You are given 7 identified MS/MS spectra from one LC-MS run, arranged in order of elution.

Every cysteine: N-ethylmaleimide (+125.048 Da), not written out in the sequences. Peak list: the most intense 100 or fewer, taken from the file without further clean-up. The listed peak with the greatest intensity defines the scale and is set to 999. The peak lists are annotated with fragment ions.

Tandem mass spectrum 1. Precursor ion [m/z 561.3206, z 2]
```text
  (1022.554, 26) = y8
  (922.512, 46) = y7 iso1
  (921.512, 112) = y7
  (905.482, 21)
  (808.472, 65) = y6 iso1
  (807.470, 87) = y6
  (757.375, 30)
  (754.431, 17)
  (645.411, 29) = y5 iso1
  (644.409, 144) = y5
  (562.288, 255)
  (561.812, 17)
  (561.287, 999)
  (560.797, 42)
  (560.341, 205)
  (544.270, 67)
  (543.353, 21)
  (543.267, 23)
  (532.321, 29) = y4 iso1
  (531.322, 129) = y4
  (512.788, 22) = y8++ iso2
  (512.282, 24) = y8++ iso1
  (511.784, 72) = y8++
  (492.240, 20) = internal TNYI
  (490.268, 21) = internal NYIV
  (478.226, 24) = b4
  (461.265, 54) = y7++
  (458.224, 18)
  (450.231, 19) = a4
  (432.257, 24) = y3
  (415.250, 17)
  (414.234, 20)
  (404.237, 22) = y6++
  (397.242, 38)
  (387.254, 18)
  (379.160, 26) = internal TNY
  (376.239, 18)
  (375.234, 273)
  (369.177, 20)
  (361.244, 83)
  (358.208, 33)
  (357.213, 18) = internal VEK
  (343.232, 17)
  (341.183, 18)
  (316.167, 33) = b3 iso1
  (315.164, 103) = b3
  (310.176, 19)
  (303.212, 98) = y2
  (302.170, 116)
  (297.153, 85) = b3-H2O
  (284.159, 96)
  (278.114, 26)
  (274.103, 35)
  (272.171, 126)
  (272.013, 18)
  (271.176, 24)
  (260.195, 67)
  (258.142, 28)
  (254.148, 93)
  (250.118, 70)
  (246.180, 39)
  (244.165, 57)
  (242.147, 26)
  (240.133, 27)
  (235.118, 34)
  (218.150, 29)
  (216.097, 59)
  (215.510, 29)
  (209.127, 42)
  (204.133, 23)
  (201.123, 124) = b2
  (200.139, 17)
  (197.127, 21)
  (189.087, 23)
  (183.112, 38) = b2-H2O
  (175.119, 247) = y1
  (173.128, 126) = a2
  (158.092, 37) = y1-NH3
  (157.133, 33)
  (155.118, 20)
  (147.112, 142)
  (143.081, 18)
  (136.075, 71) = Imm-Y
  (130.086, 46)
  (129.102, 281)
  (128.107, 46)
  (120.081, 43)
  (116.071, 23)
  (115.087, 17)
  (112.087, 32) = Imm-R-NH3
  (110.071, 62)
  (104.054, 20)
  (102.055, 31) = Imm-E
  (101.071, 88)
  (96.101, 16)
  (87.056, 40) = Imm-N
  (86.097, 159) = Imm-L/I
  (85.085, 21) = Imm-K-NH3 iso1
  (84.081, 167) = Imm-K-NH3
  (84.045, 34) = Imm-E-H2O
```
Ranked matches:
  VTNYIVEKR (0.99)
Theoretical neutral mass: 1120.6241 Da | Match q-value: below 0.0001 | Protein match: Titin (Ttn, A0A8I5ZUN3) | Position in protein: 25555-25563

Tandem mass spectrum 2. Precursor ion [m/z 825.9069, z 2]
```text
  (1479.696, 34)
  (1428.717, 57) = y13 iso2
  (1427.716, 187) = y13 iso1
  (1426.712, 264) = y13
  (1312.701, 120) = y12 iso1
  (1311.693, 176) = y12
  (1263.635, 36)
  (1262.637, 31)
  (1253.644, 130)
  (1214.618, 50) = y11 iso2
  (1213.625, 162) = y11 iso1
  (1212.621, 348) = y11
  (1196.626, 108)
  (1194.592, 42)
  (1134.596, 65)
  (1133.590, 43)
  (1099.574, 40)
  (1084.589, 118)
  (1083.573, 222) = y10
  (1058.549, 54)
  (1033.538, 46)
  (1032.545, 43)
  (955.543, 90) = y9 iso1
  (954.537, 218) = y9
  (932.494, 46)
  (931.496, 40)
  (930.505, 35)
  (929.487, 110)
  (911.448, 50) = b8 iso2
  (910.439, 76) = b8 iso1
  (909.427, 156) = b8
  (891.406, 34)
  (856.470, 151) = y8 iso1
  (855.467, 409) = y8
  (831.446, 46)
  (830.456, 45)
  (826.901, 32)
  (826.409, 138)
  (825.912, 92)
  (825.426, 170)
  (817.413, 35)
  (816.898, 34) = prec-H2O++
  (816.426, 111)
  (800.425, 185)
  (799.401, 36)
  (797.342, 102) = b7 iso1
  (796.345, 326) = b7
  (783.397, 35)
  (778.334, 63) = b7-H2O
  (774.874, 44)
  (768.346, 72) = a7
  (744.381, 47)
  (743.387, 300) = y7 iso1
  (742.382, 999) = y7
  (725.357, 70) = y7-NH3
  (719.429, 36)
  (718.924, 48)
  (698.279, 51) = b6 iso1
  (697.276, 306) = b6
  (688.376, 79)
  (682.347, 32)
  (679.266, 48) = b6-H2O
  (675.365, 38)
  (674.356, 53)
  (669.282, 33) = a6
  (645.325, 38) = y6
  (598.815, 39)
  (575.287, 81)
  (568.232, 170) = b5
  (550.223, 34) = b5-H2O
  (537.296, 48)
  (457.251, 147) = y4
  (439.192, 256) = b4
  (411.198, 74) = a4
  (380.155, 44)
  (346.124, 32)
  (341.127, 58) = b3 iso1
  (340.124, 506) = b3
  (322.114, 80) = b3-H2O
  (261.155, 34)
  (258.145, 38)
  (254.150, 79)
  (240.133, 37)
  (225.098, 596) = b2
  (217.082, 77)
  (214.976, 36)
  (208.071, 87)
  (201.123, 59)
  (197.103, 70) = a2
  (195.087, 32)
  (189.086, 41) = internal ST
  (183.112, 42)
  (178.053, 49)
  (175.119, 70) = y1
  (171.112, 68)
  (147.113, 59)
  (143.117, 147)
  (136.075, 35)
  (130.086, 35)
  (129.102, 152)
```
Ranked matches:
  SHDVEEVLPSTPANR (0.99)
Theoretical neutral mass: 1649.8009 Da | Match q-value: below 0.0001 | Protein match: Sarcoglycan, alpha (Sgca, A0ABK0LH10) | Position in protein: 165-179

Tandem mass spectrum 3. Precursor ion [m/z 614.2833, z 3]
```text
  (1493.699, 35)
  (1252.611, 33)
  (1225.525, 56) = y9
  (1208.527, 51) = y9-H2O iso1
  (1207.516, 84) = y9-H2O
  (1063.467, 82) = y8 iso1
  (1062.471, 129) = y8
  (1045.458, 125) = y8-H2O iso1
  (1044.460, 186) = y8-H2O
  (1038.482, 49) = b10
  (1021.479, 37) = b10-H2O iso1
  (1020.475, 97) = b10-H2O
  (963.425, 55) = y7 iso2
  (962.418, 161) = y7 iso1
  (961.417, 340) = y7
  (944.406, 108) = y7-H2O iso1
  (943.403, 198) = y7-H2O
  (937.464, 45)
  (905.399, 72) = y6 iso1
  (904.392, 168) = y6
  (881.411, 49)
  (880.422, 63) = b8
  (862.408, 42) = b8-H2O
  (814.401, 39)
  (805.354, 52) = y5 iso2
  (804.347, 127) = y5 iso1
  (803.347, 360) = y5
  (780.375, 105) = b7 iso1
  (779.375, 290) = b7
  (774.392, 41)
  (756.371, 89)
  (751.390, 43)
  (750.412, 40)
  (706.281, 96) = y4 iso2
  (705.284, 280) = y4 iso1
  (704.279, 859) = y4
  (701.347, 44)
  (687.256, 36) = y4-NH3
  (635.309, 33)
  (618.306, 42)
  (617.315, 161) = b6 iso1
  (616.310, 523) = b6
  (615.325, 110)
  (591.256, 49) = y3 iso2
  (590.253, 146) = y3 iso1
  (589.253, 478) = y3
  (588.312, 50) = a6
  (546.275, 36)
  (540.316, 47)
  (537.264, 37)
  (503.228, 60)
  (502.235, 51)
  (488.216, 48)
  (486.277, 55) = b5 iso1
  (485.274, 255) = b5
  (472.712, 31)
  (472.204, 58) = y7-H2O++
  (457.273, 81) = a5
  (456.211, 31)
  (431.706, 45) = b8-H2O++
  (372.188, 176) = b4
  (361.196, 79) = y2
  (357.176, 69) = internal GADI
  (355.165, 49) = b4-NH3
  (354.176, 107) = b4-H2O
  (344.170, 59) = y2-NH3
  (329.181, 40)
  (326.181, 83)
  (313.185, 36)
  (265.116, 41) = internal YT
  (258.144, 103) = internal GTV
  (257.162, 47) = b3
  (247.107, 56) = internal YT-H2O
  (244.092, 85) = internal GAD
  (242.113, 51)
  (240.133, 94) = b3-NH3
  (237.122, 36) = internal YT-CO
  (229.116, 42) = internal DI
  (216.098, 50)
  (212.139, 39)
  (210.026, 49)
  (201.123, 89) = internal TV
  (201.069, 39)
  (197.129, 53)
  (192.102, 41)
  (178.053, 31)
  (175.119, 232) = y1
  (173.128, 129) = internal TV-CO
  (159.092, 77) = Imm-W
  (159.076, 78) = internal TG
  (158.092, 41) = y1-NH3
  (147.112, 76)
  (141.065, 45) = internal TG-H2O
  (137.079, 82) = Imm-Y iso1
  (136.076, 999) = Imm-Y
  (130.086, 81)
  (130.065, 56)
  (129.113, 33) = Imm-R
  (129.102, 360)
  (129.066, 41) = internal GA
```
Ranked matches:
  KGADIMYTGTVDCWR (0.99)
Theoretical neutral mass: 1839.8284 Da | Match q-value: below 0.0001 | Protein match: ADP/ATP translocase 1 (Slc25a4, Q05962) | Position in protein: 245-259

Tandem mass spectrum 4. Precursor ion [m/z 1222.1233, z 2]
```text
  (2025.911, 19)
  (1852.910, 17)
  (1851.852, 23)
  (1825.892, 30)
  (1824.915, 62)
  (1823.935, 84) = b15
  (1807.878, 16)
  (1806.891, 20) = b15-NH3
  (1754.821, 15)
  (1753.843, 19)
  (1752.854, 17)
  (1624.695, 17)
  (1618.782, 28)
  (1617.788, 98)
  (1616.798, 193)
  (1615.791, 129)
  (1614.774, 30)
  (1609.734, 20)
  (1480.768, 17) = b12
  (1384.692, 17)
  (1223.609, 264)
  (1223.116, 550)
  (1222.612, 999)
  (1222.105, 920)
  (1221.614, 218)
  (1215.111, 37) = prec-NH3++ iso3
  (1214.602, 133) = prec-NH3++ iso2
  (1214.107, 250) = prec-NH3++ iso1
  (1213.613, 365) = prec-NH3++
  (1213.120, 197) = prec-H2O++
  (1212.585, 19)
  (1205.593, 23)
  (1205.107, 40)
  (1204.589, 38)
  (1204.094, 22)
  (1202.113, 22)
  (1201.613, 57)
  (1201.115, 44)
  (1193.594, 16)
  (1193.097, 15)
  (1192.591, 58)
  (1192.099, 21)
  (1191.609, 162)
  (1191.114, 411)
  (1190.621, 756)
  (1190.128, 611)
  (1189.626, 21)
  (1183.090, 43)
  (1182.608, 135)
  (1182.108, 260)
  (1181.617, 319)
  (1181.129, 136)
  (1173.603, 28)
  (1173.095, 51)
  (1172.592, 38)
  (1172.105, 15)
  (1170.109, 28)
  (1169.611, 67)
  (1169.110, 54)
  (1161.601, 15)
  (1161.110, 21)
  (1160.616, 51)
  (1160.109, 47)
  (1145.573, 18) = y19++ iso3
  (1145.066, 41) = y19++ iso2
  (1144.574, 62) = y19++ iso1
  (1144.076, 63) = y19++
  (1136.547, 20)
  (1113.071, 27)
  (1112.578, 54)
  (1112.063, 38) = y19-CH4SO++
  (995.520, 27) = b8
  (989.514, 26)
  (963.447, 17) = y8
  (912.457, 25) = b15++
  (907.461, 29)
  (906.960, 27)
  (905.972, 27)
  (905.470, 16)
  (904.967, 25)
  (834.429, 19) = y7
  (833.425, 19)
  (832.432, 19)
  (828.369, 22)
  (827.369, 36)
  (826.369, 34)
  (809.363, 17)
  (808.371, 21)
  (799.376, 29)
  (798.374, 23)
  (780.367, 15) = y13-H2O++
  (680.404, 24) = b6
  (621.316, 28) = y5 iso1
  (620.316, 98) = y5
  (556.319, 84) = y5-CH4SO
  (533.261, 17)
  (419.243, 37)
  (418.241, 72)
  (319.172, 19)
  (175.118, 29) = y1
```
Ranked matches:
  RIPLAEWESRIEEVDAQM[Oxidation]VR (0.90)
Theoretical neutral mass: 2442.2325 Da | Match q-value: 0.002 | Protein match: Cytochrome b-c1 complex subunit 1, mitochondrial (Uqcrc1, Q68FY0) | Position in protein: 423-442
Probable co-eluting peptide: VASEQSSHPTCTVGVWIDVGSR/2 at m/z 1220.58, with y3 319.172, y4 418.241, y5 533.261, b8 826.369, y7 832.432

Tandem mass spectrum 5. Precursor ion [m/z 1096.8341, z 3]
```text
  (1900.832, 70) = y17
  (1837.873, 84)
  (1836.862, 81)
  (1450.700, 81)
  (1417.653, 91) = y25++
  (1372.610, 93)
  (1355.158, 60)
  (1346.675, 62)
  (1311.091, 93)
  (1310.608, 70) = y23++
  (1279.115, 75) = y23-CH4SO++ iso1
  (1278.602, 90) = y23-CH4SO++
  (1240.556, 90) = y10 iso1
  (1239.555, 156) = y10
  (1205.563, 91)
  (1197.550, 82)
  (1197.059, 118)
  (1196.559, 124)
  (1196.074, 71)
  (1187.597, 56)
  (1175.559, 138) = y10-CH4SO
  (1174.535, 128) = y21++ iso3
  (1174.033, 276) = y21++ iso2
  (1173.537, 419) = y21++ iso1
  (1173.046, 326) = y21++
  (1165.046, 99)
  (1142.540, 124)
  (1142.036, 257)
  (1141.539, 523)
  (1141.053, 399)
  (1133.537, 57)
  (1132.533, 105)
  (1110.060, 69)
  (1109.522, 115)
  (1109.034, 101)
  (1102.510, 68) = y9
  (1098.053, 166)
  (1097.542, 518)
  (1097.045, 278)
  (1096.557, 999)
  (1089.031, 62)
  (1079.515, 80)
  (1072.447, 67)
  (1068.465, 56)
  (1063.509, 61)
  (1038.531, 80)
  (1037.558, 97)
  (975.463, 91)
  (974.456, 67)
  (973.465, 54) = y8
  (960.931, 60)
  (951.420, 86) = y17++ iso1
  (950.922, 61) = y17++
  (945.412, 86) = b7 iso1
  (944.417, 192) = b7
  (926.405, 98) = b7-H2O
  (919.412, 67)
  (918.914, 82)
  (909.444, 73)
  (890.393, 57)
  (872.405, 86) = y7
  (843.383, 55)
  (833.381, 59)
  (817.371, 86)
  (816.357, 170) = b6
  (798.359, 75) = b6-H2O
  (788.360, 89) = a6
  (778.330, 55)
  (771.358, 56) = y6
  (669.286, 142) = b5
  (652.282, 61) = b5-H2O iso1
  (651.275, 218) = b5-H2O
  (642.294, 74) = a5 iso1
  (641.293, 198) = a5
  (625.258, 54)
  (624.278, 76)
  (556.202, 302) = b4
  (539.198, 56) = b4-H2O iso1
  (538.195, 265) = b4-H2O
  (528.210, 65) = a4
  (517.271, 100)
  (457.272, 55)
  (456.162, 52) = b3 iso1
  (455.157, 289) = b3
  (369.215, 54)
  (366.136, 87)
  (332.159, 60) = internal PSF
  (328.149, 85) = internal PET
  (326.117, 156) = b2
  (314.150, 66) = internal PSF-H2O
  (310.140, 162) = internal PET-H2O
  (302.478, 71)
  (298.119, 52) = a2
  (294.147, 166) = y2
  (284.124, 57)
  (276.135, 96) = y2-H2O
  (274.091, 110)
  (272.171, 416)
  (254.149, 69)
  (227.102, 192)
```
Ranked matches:
  CPETLFQPSFIGM[Oxidation]ESAGIHETTYNSIM[Oxidation]K (0.90)
Theoretical neutral mass: 3287.4825 Da | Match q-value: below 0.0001

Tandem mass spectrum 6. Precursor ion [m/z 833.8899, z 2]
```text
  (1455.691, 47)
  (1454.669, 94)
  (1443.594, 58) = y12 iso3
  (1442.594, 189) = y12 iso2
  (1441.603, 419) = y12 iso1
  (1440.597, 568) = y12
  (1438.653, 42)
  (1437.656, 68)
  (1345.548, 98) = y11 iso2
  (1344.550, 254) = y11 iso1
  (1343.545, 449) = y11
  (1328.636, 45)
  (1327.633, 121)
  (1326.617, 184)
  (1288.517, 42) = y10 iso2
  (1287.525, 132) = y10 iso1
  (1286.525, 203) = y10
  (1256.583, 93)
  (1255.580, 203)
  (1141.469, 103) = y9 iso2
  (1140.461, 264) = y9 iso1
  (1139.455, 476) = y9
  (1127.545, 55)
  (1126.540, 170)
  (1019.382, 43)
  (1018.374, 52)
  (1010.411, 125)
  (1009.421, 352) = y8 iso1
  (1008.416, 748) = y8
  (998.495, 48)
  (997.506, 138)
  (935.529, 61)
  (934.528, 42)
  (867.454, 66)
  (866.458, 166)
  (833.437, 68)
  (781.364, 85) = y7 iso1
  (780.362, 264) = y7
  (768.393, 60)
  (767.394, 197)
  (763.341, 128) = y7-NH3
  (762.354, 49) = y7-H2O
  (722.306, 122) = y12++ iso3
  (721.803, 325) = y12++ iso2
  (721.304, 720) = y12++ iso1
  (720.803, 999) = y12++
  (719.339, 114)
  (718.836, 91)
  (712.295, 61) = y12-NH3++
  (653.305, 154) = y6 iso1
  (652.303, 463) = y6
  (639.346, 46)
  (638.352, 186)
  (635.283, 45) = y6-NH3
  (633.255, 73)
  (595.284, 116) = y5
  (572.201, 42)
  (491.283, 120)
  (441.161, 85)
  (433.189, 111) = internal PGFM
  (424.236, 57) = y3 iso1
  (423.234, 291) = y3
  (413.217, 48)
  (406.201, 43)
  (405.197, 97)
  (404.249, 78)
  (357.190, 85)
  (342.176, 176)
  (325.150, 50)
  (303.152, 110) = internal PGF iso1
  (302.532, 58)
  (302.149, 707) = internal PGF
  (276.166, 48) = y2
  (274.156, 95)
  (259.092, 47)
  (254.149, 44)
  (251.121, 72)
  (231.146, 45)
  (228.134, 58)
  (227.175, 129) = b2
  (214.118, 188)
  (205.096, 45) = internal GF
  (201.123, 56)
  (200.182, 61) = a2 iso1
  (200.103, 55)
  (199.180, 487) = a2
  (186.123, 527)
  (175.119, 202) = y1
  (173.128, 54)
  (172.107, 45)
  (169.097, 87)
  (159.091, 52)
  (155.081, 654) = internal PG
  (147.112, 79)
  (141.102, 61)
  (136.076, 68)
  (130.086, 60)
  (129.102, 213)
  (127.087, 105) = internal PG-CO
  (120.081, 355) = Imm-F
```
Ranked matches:
  IIPGFMCQGGDFTR (0.99)
Theoretical neutral mass: 1665.7643 Da | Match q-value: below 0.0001
Probable co-eluting peptide: NVQAEEMVEFSSGLK/2 at m/z 834.40, with y1 147.112, b2 214.118, b3 342.176, y4 404.249, y5 491.283, y6 638.352, y7 767.394, y8 866.458, y9 997.506, y10 1126.540, y11 1255.580, y12 1326.617, y13 1454.669

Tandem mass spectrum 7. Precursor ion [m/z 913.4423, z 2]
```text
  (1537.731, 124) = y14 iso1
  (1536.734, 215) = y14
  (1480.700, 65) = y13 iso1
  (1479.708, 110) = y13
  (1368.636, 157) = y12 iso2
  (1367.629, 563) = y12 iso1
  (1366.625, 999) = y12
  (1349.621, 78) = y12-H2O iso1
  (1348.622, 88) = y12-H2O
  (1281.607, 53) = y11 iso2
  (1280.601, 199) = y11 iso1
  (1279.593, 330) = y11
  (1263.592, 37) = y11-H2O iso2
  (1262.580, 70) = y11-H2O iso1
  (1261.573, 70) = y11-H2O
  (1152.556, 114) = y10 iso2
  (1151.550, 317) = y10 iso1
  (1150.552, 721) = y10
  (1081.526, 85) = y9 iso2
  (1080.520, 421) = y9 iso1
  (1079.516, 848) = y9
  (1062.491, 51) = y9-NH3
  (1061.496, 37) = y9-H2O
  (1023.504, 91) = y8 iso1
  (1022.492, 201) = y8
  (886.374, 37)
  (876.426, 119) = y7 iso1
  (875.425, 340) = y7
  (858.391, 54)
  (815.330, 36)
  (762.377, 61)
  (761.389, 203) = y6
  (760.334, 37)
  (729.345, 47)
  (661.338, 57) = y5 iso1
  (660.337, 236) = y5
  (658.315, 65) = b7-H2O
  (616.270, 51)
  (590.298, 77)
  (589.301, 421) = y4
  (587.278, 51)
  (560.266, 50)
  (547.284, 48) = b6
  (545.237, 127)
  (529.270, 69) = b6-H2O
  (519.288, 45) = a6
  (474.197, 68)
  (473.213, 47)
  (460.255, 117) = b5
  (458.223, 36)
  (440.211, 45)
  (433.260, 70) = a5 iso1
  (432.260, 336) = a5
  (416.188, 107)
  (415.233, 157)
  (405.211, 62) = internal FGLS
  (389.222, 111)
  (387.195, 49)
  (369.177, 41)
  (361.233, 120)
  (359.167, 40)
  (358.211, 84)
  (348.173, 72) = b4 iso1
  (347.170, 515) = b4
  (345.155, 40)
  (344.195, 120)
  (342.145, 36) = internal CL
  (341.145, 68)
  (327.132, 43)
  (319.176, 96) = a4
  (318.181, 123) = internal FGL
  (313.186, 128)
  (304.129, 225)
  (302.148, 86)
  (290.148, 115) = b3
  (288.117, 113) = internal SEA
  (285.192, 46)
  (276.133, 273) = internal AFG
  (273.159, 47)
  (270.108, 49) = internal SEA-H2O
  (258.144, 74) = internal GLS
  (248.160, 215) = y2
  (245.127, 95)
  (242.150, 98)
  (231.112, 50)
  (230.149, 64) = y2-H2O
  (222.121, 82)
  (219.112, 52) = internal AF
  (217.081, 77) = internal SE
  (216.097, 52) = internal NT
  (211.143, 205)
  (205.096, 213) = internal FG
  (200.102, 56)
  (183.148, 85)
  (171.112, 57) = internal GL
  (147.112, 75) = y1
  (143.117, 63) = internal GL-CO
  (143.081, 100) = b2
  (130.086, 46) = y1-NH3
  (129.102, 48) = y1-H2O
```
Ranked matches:
  AAFGLSEAGFNTACLTK (0.99)
Theoretical neutral mass: 1824.8716 Da | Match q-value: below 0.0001 | Protein match: Succinate dehydrogenase [ubiquinone] flavoprotein subunit, mitochondrial (Sdha, Q920L2) | Position in protein: 68-84

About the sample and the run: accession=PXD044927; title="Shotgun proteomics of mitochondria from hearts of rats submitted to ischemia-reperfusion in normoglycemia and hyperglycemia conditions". Sample source (organism): Rattus norvegicus. Study of how hyperglycemia affects heart sensitivity to ischemia-reperfusion. Isolated rat hearts were perfused ex vivo with normoglycemic or hyperglycemic Krebs-Henseleit buffer and submitted to ischemia-reperfusion, and cardiac mitochondria were analysed by label-free shotgun proteomics. Digestion was done with trypsin. Instrument for these spectra: Q Exactive HF.